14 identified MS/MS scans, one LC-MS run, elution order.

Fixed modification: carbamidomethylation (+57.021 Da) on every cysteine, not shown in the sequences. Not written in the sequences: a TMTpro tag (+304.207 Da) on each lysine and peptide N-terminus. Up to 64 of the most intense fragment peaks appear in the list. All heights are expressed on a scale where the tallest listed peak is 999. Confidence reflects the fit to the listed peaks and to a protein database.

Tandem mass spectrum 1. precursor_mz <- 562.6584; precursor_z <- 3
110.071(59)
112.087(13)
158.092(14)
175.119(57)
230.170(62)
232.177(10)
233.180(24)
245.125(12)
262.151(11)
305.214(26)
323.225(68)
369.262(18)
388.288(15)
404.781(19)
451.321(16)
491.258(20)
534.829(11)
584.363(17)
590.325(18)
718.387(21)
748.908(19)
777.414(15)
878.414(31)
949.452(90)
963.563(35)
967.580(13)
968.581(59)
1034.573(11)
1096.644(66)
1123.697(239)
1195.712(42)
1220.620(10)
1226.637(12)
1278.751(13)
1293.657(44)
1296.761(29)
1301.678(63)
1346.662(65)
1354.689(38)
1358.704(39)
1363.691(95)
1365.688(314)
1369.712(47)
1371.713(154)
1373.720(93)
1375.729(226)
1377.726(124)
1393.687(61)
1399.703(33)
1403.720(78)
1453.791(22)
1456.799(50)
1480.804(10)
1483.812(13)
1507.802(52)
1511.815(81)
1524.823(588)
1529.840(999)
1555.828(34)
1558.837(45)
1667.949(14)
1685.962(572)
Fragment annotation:
175.119,y1 +R
262.151,y2 +S
491.258,y4 +TQ
590.325,y5 +V
718.387,y6 +Q
878.414,y7 +C
949.452,y8 +A
369.262,b1^2 +K
404.781,b2^2 +A
968.581,b3 +C
1096.644,b4 +Q
1195.712,b5 +V
1296.761,b6 +T
158.092,y1-NH3
245.125,y2-NH3
1278.751,b6-H2O
1685.962,parent
112.087,immonium R-NH3
305.214,cleaved tag
Peptide: KACQVTQSR (probable)
Formula: C58[13C]14H126N18[15N]4O21S | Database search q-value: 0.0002

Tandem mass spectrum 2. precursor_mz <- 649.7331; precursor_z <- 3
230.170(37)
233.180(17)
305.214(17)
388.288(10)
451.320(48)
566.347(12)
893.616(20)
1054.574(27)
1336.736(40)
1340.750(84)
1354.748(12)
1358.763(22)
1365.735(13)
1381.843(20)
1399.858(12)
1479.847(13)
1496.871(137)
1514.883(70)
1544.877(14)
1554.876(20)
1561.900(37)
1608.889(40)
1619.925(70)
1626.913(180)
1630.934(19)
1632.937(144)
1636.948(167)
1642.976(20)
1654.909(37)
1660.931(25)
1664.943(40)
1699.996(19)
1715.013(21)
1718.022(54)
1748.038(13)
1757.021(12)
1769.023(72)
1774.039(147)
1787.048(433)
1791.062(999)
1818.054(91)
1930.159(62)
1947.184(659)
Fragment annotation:
451.320,y1 +K
566.347,y2 +D
1054.574,y6
893.616,b2 +KR
1381.843,b6
1496.871,b7 +D
1479.847,b7-NH3
1947.184,parent
305.214,cleaved tag
Peptide: KRPVYEDK (probable)
Formula: C70[13C]21H150N16[15N]6O23 | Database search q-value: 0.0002

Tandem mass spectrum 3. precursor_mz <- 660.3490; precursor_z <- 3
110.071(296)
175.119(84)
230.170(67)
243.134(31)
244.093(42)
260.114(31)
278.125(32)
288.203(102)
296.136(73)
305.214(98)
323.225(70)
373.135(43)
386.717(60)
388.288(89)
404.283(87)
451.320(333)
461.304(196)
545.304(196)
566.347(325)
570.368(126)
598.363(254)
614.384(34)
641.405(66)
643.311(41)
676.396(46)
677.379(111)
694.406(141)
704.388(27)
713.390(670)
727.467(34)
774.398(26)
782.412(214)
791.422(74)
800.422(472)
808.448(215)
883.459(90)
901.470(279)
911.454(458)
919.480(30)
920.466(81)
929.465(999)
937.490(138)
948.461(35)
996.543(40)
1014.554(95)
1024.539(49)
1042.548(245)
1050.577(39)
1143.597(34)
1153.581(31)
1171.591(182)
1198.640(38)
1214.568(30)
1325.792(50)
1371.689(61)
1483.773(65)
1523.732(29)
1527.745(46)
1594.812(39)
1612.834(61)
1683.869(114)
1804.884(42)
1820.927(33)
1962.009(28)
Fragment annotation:
451.320,y1 +K
566.347,y2 +D
694.406,y3 +Q
808.448,y4 +N
937.490,y5 +E
1050.577,y6 +L
404.283,b1 +V
461.304,b2 +G
598.363,b3 +H
713.390,b4 +D
800.422,b5 +S
929.465,b6 +E
1042.548,b7 +L
1171.591,b8 +E
676.396,y3-H2O
677.379,y3-NH3
791.422,y4-NH3
919.480,y5-H2O
920.466,y5-NH3
782.412,b5-H2O
911.454,b6-H2O
1024.539,b7-H2O
1153.581,b8-H2O
570.368,a3
901.470,a6
1014.554,a7
1143.597,a8
243.134,internal EL
244.093,internal EN
110.071,immonium H
305.214,cleaved tag
Peptide: VGHDSELENQDK (secure)
Formula: C71[13C]14H137N19[15N]4O30 | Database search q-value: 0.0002

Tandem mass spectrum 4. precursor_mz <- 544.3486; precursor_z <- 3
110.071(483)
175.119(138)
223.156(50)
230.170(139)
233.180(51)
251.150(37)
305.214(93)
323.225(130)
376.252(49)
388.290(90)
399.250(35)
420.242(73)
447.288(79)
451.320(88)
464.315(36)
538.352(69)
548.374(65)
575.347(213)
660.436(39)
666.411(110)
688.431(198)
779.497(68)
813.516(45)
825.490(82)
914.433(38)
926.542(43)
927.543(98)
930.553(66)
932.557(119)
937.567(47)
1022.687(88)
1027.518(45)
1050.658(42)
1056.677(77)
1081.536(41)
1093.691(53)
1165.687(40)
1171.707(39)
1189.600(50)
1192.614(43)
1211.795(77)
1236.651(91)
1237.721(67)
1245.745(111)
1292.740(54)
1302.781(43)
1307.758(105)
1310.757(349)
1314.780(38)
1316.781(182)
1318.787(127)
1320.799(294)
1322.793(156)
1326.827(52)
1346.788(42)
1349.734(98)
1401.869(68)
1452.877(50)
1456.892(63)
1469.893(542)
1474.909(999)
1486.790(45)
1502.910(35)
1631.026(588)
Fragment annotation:
451.320,y1 +K
538.352,y2 +S
666.411,y4 +GA
779.497,y5 +L
1211.795,y6 +K
420.242,b1 +D
1093.691,b5
1631.026,parent
305.214,cleaved tag
Peptide: DKLGASK (probable)
Formula: C54[13C]21H130N12[15N]6O20 | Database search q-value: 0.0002

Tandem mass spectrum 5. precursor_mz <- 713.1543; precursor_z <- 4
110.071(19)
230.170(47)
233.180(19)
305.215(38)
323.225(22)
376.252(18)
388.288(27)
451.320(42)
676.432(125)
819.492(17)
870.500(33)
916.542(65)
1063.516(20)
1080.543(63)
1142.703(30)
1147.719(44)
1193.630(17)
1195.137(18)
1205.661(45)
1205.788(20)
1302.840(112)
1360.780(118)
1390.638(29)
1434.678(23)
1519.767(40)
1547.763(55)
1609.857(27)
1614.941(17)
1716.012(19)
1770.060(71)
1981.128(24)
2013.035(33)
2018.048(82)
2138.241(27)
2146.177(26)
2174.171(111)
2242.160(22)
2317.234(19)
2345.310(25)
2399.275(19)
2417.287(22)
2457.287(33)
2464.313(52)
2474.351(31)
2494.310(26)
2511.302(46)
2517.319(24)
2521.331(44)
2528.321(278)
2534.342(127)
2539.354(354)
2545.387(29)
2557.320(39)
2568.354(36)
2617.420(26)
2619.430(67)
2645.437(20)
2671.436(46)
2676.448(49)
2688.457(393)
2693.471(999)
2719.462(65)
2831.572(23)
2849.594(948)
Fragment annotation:
451.320,y1 +K
676.432,y3 +PQ
1205.788,y5 +PK
1302.840,y6 +P
1770.060,y10
2345.310,y15
2474.351,y16 +E
376.252,b1 +A
1080.543,b7
1434.678,b10 +PPC
1547.763,b11 +L
2174.171,b14 +PPK
2399.275,b16 +PQ
1063.516,b7-NH3
1519.767,a11
2146.177,a14
2849.594,parent
305.215,cleaved tag
Peptide: AECGTTRPPCLPPKPQK (probable)
Formula: C106[13C]21H212N28[15N]6O34S2 | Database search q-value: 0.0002

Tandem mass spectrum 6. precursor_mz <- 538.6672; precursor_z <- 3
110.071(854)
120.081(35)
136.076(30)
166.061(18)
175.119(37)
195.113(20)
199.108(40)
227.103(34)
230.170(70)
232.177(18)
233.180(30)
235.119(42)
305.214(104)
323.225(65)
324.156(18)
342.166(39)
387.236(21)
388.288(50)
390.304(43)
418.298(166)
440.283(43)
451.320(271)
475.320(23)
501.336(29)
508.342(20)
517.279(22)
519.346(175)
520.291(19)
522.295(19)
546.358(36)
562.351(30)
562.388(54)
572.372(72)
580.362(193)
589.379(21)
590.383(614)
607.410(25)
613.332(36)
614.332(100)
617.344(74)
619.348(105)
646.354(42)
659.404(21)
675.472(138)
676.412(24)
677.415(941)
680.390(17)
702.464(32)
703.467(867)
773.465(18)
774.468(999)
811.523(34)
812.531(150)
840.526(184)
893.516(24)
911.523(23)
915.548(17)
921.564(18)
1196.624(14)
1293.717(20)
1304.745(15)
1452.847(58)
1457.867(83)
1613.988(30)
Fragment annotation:
451.320,y1 +K
580.362,y2 +E
677.415,y3 +P
774.468,y4 +P
911.523,y5 +H
418.298,b1 +L
519.346,b2 +T
590.383,b3 +A
703.467,b4 +L
840.526,b5 +H
562.351,y2-H2O
659.404,y3-H2O
893.516,y5-H2O
501.336,b2-H2O
572.372,b3-H2O
390.304,a1
562.388,a3
675.472,a4
812.531,a5
1613.988,parent
195.113,internal PP
199.108,internal PE-CO
227.103,internal PE
235.119,internal HP
324.156,internal PPE
110.071,immonium H
305.214,cleaved tag
Peptide: LTALHPPEK (secure)
Formula: C62[13C]14H126N14[15N]4O19 | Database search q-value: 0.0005

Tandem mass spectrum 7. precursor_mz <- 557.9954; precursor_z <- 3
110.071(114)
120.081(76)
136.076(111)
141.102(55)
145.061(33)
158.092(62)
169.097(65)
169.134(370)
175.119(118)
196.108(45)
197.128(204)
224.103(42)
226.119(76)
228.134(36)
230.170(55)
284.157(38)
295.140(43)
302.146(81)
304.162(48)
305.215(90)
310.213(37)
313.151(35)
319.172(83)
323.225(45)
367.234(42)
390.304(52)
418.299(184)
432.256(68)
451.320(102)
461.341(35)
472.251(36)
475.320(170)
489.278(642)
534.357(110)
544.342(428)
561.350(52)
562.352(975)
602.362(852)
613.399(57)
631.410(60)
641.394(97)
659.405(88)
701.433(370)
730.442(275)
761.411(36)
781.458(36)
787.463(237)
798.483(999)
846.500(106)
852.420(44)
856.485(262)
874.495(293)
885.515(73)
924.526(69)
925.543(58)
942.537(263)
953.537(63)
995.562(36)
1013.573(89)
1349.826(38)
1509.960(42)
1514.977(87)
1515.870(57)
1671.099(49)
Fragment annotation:
175.119,y1 +R
319.172,y3 +SG
432.256,y4 +I
489.278,y5 +G
602.362,y6 +L
701.433,y7 +V
798.483,y8 +P
885.515,y9 +S
942.537,y10 +G
1013.573,y11 +A
418.299,b1 +L
475.320,b2 +G
562.352,b3 +S
659.405,b4 +P
730.442,b5 +A
787.463,b6 +G
874.495,b7 +S
158.092,y1-NH3
302.146,y3-NH3
472.251,y5-NH3
781.458,y8-NH3
924.526,y10-H2O
995.562,y11-H2O
544.342,b3-H2O
641.394,b4-H2O
856.485,b7-H2O
953.537,b8-H2O
390.304,a1
534.357,a3
631.410,a4
846.500,a7
141.102,internal PA-CO
145.061,internal GS
169.097,internal PA
169.134,internal PV-CO
197.128,internal PV
226.119,internal PAG
310.213,internal PVL
313.151,internal GSPA
367.234,internal PVLG
305.215,cleaved tag
Peptide: LGSPAGSPVLGISGR (secure)
Formula: C67[13C]7H127N19[15N]2O22 | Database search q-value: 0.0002

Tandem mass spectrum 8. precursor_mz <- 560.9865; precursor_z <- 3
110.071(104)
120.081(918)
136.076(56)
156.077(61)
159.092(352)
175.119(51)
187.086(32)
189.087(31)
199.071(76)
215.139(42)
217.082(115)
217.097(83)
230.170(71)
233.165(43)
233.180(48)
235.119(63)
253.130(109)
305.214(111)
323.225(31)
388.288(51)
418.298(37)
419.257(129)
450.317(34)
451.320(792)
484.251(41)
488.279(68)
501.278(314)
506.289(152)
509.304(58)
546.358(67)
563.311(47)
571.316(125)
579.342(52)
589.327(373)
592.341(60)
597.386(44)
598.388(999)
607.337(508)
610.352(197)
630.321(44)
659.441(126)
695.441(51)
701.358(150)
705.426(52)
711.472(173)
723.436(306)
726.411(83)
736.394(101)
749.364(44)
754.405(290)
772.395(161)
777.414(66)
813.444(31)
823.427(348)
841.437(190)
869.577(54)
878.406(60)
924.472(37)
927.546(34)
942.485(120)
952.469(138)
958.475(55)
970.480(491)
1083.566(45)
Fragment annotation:
451.320,y1 +K
598.388,y2 +F
711.472,y3 +L
927.546,y5 +SE
419.257,b1 +N
506.289,b2 +S
607.337,b3 +T
754.405,b4 +F
841.437,b5 +S
970.480,b6 +E
1083.566,b7 +L
488.279,b2-H2O
589.327,b3-H2O
736.394,b4-H2O
823.427,b5-H2O
952.469,b6-H2O
579.342,a3
726.411,a4
813.444,a5
942.485,a6
189.087,internal ST
199.071,internal SE-H2O
217.082,internal SE
120.081,immonium F
305.214,cleaved tag
Peptide: NSTFSELFK (secure)
Formula: C65[13C]14H123N13[15N]4O22 | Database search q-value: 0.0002
Likely also present: GFTLWAAEPGATR, 3+, precursor 560.97. Ions: y1 175.119, y5 501.278, b2 509.304, b3 610.352, y6 630.321, y7 701.358, b4 723.436, y8 772.395, y9 958.475

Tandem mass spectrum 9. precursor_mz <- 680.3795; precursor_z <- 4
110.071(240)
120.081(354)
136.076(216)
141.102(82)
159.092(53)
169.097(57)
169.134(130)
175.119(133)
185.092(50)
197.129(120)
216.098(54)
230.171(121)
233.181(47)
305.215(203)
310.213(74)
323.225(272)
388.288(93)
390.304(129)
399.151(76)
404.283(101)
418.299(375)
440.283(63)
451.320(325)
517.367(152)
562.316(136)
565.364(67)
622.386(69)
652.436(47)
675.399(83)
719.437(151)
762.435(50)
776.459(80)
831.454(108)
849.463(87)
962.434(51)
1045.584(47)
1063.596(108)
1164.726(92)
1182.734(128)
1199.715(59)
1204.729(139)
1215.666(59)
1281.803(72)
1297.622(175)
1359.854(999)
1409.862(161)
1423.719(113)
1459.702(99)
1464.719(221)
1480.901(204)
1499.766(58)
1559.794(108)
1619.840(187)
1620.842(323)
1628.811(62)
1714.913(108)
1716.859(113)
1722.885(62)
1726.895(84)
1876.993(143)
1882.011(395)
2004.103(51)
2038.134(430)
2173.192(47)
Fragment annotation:
451.320,y1 +K
565.364,y2 +N
622.386,y3 +G
719.437,y4 +P
776.459,y5 +G
1215.666,y10
562.316,b2 +EQ
675.399,b3 +L
762.435,b4 +S
849.463,b5 +S
1063.596,b7 +LT
831.454,b5-H2O
1045.584,b7-H2O
305.215,cleaved tag
Peptide: EQLSSLTPVLMPSPSAGPGNK (probable)
Formula: C107[13C]14H202N26[15N]4O37S | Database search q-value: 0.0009

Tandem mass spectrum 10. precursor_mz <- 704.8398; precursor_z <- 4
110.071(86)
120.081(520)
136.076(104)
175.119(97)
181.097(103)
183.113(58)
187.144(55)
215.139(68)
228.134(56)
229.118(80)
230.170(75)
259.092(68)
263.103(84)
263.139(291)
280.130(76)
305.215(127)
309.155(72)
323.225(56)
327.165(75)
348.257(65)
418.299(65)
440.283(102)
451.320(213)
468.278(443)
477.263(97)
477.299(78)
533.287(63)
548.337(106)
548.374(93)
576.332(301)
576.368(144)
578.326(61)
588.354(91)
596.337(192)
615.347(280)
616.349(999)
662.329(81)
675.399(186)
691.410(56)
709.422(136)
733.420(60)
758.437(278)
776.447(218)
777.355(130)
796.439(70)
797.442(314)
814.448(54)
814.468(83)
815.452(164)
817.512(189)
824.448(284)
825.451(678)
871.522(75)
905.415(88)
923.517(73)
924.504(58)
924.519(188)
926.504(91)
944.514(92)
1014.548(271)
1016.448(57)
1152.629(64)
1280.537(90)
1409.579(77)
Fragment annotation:
175.119,y1 +R
533.287,y4 +NIM
662.329,y5 +E
777.355,y6 +D
905.415,y7 +Q
1280.537,y10 +SCQ
1409.579,y11 +E
477.263,b2 +DG
576.332,b3 +V
675.399,b4 +V
776.447,b5 +T
1016.448,y8-NH3
758.437,b5-H2O
871.522,b6-H2O
548.337,a3
120.081,immonium F
305.215,cleaved tag
Peptide: DGVVTIEEFIESCQQDENIMR (secure)
Formula: C112[13C]7H191N29[15N]2O43S2 | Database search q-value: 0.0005

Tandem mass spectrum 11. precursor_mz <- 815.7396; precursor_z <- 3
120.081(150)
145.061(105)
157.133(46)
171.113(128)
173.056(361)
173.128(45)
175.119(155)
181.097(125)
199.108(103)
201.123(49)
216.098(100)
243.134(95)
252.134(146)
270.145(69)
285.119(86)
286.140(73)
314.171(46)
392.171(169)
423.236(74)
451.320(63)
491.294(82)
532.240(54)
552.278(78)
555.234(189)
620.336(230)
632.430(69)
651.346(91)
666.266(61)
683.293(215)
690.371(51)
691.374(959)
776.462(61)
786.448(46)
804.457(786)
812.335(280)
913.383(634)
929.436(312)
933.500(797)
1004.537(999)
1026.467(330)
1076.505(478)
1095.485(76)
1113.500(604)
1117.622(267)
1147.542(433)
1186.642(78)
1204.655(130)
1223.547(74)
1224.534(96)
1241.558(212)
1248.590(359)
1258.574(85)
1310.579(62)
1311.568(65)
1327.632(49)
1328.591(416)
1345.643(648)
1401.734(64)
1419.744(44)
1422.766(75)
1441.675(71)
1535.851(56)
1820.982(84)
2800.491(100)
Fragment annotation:
175.119,y1 +R
392.171,y3 +GC
555.234,y4 +Y
683.293,y5 +Q
812.335,y6 +E
913.383,y7 +T
1026.467,y8 +L
1113.500,y9 +S
1241.558,y10 +Q
1328.591,y11 +S
1441.675,y12 +L
491.294,b1 +W
620.336,b2 +E
691.374,b3 +A
804.457,b4 +L
933.500,b5 +E
1004.537,b6 +A
1117.622,b7 +L
1204.655,b8 +S
1419.744,b10 +QS
666.266,y5-NH3
1095.485,y9-H2O
1223.547,y10-H2O
1224.534,y10-NH3
1310.579,y11-H2O
1311.568,y11-NH3
786.448,b4-H2O
1186.642,b8-H2O
1401.734,b10-H2O
776.462,a4
173.128,internal LS-CO
201.123,internal LS
216.098,internal SQ
243.134,internal LE
314.171,internal EAL
Peptide: WEALEALSQSLTEQYGCR (secure)
Formula: C100[13C]7H166N26[15N]2O35S | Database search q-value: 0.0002

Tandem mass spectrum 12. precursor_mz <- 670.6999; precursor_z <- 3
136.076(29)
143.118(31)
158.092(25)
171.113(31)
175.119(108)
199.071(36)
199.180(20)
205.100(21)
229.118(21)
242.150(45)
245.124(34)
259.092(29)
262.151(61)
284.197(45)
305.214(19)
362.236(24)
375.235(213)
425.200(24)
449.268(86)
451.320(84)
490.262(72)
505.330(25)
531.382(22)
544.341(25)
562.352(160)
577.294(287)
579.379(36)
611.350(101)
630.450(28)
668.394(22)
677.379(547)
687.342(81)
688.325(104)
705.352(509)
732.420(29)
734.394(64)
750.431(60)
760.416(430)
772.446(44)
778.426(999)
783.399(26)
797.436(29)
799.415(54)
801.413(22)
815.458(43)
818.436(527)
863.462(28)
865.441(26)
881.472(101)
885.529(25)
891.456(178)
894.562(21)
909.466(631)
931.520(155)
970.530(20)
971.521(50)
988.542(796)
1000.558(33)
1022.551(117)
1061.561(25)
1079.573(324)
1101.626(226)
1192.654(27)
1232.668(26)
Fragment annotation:
175.119,y1 +R
262.151,y2 +S
375.235,y3 +L
490.262,y4 +D
577.294,y5 +S
705.352,y6 +Q
818.436,y7 +L
931.520,y8 +L
988.542,y9 +G
1101.626,y10 +L
1232.668,y11 +M
362.236,b1 +G
449.268,b2 +S
562.352,b3 +L
677.379,b4 +D
778.426,b5 +T
909.466,b6 +M
1022.551,b7 +L
1079.573,b8 +G
1192.654,b9 +L
158.092,y1-NH3
245.124,y2-NH3
687.342,y6-H2O
688.325,y6-NH3
801.413,y7-NH3
970.530,y9-H2O
971.521,y9-NH3
544.341,b3-H2O
760.416,b5-H2O
891.456,b6-H2O
1061.561,b8-H2O
750.431,a5
881.472,a6
143.118,internal LG-CO
171.113,internal LG
229.118,internal LD
242.150,internal LQ
284.197,internal LGL
305.214,cleaved tag
Peptide: GSLDTMLGLLQSDLSR (secure)
Formula: C79[13C]7H149N21[15N]2O29S | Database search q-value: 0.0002
Likely also present: TVYETLDIGWQLLR, 3+, precursor 671.04. Ions: b2 505.330, b3 668.394, y6 772.446, b4 797.436, y7 885.529, y8 1000.558

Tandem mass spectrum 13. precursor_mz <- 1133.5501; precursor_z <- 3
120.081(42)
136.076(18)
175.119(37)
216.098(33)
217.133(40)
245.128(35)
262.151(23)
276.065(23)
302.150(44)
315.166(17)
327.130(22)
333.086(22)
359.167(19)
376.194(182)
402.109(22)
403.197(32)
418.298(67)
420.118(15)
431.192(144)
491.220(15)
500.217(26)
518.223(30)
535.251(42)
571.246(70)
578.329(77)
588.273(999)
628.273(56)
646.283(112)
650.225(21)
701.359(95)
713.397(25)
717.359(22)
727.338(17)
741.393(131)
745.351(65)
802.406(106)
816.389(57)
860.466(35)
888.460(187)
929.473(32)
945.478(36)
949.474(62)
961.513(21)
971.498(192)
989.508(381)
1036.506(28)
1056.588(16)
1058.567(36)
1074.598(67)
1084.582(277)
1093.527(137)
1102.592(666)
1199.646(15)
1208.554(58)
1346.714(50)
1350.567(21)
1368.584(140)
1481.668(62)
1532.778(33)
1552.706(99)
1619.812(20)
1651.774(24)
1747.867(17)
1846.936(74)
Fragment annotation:
175.119,y1 +R
262.151,y2 +S
376.194,y3 +N
491.220,y4 +D
588.273,y5 +P
701.359,y6 +I
802.406,y7 +T
949.474,y8 +F
1036.506,y9 +S
1093.527,y10 +G
1208.554,y11 +D
1368.584,y12 +C
1481.668,y13 +I
1552.706,y14 +A
1651.774,y15 +V
418.298,b1 +L
578.329,b2 +C
741.393,b3 +Y
888.460,b4 +F
989.508,b5 +T
1102.592,b6 +L
1199.646,b7 +P
1346.714,b8 +F
1532.778,b10 +GE
1619.812,b11 +S
1747.867,b12 +Q
1846.936,b13 +V
359.167,y3-NH3
571.246,y5-NH3
1350.567,y12-H2O
971.498,b5-H2O
1084.582,b6-H2O
713.397,a3
860.466,a4
961.513,a5
1074.598,a6
216.098,internal SQ
217.133,internal PF-CO
245.128,internal PF
276.065,internal CD
302.150,internal PFG
315.166,internal SQV
327.130,internal PDN
333.086,internal CDG
420.118,internal CDGS
431.192,internal PFGE
518.223,internal PFGES
646.283,internal PFGESQ
120.081,immonium F
136.076,immonium Y
Peptide: LCYFTLPFGESQVAICDGSFTIPDNSR (secure)
Formula: C145[13C]7H229N35[15N]2O47S2 | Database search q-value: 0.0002

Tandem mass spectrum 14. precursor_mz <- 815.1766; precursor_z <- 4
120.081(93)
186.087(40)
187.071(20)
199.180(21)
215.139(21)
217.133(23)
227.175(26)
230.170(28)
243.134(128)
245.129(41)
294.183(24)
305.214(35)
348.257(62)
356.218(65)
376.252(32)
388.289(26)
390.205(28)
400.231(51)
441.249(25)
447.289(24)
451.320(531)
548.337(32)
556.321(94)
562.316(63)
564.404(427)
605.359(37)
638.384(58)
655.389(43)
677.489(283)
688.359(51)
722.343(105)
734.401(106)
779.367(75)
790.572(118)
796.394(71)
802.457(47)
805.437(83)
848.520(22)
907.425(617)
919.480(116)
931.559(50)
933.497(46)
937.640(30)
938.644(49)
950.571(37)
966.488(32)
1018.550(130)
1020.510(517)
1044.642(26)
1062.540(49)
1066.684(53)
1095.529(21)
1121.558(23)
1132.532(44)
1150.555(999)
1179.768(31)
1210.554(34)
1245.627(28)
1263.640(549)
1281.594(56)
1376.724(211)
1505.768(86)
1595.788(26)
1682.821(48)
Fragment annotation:
400.231,y4
556.321,y6 +GV
655.389,y7 +V
802.457,y8 +F
933.497,y9 +M
1062.540,y10 +E
1595.788,y15
1682.821,y16 +S
376.252,b1 +A
548.337,b3 +TA
605.359,b4 +G
734.401,b5 +E
805.437,b6 +A
919.480,b7 +N
1018.550,b8 +V
348.257,a1
120.081,immonium F
305.214,cleaved tag
Peptide: ATAGEANVPFITVSGSEFLEMFVGVGPAR (secure)
Formula: C141[13C]7H230N34[15N]2O44S | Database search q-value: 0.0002

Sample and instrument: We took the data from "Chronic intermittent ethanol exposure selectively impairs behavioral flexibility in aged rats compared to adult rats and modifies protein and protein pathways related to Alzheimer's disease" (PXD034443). Organism: Rattus norvegicus. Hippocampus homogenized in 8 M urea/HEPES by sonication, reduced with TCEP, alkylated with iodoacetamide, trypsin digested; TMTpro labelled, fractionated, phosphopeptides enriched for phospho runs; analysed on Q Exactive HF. Recorded for this sample: material: hippocampus; time: young adult (8 weeks old at start); tmt mix: ethanol gavage and water gavage rats; fraction: 12. Proteolysis was carried out with trypsin. Tandem mass spectra were obtained on Q Exactive HF.